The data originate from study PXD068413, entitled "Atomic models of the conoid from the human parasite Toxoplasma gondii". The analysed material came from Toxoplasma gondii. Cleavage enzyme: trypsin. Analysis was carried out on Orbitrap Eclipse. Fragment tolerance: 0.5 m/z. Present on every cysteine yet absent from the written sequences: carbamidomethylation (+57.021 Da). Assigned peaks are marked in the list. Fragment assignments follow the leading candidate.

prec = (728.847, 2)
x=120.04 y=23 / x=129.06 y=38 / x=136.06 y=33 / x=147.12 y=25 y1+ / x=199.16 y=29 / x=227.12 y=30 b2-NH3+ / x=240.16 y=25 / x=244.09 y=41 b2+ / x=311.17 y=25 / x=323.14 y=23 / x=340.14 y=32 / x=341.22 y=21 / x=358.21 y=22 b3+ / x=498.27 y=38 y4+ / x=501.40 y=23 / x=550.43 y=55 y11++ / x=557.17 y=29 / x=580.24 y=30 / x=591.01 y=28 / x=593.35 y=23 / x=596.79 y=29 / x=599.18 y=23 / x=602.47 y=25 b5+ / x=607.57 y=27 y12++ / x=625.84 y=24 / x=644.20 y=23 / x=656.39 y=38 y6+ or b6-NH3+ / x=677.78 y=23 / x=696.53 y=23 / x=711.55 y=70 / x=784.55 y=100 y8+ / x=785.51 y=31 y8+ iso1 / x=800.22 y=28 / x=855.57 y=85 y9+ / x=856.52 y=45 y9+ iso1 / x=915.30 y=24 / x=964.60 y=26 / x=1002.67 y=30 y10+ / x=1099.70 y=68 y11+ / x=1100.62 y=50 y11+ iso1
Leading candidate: ENNPFAGAGTGFFK [99%]
Molecular formula: C67H93N17O20
Calculated monoisotopic mass: 1455.6783 Da
Protein match: Nuclear cap-binding protein subunit 2 (TGME49_289560, A0A125YFB2)
Location: 258-271